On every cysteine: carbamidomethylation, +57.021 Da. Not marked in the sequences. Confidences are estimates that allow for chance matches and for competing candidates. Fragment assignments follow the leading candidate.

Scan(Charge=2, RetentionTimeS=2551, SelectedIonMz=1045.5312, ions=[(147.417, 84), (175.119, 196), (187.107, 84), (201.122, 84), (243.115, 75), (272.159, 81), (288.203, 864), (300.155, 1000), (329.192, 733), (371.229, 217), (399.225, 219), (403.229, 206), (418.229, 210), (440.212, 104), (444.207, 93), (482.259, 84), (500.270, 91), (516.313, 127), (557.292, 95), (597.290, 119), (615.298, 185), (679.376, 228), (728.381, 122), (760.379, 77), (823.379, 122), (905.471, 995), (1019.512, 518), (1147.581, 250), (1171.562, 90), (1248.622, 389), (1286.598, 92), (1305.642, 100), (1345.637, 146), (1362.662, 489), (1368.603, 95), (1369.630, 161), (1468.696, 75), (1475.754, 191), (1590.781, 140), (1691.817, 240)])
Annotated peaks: 175.119 y1, 201.122 internal VT, 272.159 a3, 288.203 y2, 300.155 b3, 371.229 a4, 399.225 b4, 403.229 y3, 444.207 internal TDLN, 482.259 b5-H2O, 500.270 b5, 516.313 y4, 597.290 b6-H2O, 615.298 b6, 679.376 y5, 728.381 b7, 905.471 y7, 1019.512 y8, 1147.581 y9, 1248.622 y10, 1345.637 y11-NH3, 1362.662 y11, 1475.754 y12, 1590.781 y13, 1691.817 y14
Best hit: ADIVTDLNTQNPEYLDIR 90%
Modifications: none | Calculated monoisotopic mass: 2089.0328 Da | Explained intensity: 77% | Bonds covered: 14 of 17 | Neutral mass: 2089.048 Da | Specificity: one end was not made by the enzyme | Order not fixed by the main ion series: A1-I3, P12-E13

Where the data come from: The sample: run type: standard; material: synthetic tryptic peptide pool. For these measurements the instrument was Orbitrap Fusion ETD and fragmentation was done by HCD. Origin: chemical peptide synthesis.